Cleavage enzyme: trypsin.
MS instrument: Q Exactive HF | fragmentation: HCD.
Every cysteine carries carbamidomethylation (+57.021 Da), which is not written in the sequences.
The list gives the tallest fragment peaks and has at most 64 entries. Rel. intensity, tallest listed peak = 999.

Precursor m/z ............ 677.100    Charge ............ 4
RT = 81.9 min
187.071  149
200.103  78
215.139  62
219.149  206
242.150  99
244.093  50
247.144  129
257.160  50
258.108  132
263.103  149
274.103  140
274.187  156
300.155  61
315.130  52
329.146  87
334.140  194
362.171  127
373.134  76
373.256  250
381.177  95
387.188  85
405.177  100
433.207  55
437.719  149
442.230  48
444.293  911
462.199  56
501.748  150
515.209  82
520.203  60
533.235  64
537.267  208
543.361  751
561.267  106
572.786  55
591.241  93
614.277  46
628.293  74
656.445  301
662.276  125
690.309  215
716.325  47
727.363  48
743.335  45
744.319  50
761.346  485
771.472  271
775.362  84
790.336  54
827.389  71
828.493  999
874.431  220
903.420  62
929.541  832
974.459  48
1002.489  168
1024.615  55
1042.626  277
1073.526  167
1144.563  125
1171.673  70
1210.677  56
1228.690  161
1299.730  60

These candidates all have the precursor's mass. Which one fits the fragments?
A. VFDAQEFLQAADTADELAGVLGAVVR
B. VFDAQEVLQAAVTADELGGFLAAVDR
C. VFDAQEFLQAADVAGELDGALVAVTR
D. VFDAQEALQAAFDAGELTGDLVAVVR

Best fit: D
Matches among the b and y ions: 8 for A, 5 for B, 5 for C and 22 for D.

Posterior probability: 0.99
Interpreted peaks: 187.071 is int DA, 200.103 is int AQ, 215.139 is int LT, 219.149 is a2, 242.150 is int LQ, 244.093 is int DAG, 247.144 is b2, 257.160 is y2-NH3, 258.108 is int QE, 263.103 is int FD, 274.103 is int TGD, 274.187 is y2, 300.155 is int GEL, 315.130 is int DAQ, 329.146 is int AQE, 334.140 is int FDA, 362.171 is b3, 373.134 is int DAGE, 373.256 is y3, 387.188 is int LTGD, 405.177 is int AAFD, 433.207 is b4, 442.230 is int QEAL, 444.293 is y4, 462.199 is int FDAQ, 543.361 is y5, 561.267 is b5, 656.445 is y6, 690.309 is b6, 743.335 is b7-H2O, 744.319 is b7-NH3, 761.346 is b7, 771.472 is y7, 828.493 is y8, 874.431 is b8, 929.541 is y9, 1002.489 is b9, 1024.615 is y10-H2O, 1042.626 is y10, 1073.526 is b10, 1144.563 is b11, 1171.673 is y11, 1210.677 is y12-H2O, 1228.690 is y12, 1299.730 is y13